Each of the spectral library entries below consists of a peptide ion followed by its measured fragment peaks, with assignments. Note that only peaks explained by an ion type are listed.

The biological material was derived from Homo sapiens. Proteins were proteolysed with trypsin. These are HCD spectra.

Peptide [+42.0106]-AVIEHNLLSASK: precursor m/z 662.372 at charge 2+
[
110.073;48 "H immonium"
129.103;87 "y1-H2O"
130.087;16 "y1-NH3"
147.114;27 "y1"
159.077;9 "SA internal"
173.129;15 "LS-CO internal"
183.114;9 "LS-H2O internal"
201.124;18 "LS internal"
213.125;100 "b2"
216.136;14 "y2-H2O"
234.146;21 "y2"
298.214;15 "a3"
326.209;28 "b3"
392.216;42 "y4"
435.247;19 "y8²⁺"
499.773;14 "y9²⁺"
547.308;14 "y10-H2O²⁺"
556.312;25 "y10²⁺"
605.847;42 "y11²⁺"
706.360;20 "b6"
732.425;25 "y7"
819.440;24 "b7"
869.493;78 "y8"
932.522;22 "b8"
998.529;81 "y9"
1019.544;15 "b9"
1111.610;43 "y10"
]
Match probability: 99%